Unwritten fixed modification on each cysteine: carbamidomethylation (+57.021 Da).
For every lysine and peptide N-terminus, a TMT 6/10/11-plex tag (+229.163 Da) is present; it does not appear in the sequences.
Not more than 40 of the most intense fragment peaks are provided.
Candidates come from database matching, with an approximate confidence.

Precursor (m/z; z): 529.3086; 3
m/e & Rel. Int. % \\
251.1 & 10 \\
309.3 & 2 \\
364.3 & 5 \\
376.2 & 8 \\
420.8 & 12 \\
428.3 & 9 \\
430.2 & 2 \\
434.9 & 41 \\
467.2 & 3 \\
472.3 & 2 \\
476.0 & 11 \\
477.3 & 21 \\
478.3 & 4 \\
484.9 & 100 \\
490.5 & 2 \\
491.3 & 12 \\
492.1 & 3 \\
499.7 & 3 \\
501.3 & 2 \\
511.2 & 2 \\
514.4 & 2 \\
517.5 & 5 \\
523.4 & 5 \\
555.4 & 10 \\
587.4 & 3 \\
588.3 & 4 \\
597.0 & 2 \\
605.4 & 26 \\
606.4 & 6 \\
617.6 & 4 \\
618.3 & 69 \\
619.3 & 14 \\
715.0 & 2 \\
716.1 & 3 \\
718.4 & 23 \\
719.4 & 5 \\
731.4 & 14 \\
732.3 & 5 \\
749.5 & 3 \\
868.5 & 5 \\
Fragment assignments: 376.2 y1 | 477.3 y2 | 605.4 y3 | 718.4 y4 | 428.3 y5++ | 484.9 y6++ | 618.3 b3 | 731.4 b4 | 868.5 b5 | 434.9 b5++ | 491.3 b6++ | 555.4 b7++ | 587.4 y3-H2O | 588.3 y3-NH3 | 476.0 y6-H2O++ | 478.3 y2 13C | 606.4 y3 13C | 619.3 b3 13C | 719.4 y4 13C | 732.3 b4 13C
Proposed sequence: ICDLHLQTK, probability 0.99
Bonds covered: 6 of 8; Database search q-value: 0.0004; Residues whose order the peaks leave open: I1-D3

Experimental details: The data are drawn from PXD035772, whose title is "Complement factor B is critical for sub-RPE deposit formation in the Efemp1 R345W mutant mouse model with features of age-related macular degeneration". The origin of the sample is Mus musculus. Proteins were digested with trypsin. Instrument: Orbitrap Fusion Lumos, CID. MS2 resolution: low (0.5 m/z tolerance).